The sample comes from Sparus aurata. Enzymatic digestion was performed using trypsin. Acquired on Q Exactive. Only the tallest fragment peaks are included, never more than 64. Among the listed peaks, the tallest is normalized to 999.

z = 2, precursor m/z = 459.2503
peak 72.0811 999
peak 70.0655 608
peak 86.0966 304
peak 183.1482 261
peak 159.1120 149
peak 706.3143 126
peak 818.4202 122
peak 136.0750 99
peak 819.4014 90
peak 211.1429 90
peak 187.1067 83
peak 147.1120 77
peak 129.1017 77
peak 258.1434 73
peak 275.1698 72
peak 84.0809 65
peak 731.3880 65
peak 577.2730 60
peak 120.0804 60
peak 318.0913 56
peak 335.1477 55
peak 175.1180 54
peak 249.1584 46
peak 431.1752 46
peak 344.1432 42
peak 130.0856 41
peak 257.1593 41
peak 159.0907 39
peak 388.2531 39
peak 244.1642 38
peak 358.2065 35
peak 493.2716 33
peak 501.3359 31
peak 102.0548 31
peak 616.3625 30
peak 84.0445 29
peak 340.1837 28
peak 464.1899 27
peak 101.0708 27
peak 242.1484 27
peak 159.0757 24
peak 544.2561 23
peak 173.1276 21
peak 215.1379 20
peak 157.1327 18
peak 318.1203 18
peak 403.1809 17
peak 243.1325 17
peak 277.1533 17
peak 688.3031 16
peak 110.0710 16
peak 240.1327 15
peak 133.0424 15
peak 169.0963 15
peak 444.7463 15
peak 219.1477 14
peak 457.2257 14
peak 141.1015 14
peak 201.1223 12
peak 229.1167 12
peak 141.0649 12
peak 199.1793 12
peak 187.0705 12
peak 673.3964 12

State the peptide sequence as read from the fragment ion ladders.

Charge 2+ and m/z 459.2503 put the neutral mass of the precursor at 916.486 Da.

y series read C-terminus first; origin at water plus a proton (19.018):
y1 147.1120: +128.0942 = K
y2 275.1698: +128.0578 = Q
y3 388.2531: +113.0833 = L/I
y4 501.3359: +113.0828 = L/I
y5 616.3625: +115.0266 = D
y6 731.3880: +115.0255 = D
y7 818.4202: +87.0322 = S
Remaining mass between the last y ion and MH+: 99.07 = V

The matched peptide is VSDDLLQK, calculated mass 916.487 Da. The masses do not tell L from I, so that choice is not read from the ladders.

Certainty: secure
Ions assigned: 72.0811 -> immonium V, 84.0445 -> immonium Q-NH3, 84.0809 -> immonium K-NH3, 86.0966 -> immonium L/I, 101.0708 -> immonium Q, 129.1017 -> y1-H2O, 130.0856 -> y1-NH3, 147.1120 -> y1, 159.1120 -> a2, 169.0963 -> b2-H2O, 187.1067 -> b2, 201.1223 -> internal DL-CO, 229.1167 -> internal DL, 242.1484 -> internal LQ, 257.1593 -> y2-H2O, 258.1434 -> y2-NH3, 275.1698 -> y2, 318.0913 -> internal SDD, 344.1432 -> internal DDL, 388.2531 -> y3, 431.1752 -> internal SDDL, 457.2257 -> internal DDLL, 501.3359 -> y4, 616.3625 -> y5, 731.3880 -> y6, 818.4202 -> y7